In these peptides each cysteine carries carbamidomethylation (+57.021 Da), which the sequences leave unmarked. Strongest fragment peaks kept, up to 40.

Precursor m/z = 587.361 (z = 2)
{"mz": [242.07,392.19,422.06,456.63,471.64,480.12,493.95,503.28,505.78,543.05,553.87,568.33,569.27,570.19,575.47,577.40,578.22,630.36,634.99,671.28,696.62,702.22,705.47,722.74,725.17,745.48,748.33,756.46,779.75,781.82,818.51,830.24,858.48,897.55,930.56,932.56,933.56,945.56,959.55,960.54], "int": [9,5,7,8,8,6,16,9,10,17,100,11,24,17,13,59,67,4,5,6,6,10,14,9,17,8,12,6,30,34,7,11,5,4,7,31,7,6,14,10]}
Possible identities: {"IQNLEALLQK[Label:2H(4)]": "70%"}
Identified fragments: 392.19 = y3 | 705.47 = y6 | 818.51 = y7 | 932.56 = y8 | 242.07 = b2 | 578.22 = prec-18^2 | 933.56 = y8+i

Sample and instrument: organism=Homo sapiens. Experimental condition: strain: Flp-In T-REx 293; material: cells; time: 3 h induction. Digested with trypsin. Instrument used: LTQ Orbitrap Elite. The fragment scans are low resolution (about ±0.5 m/z).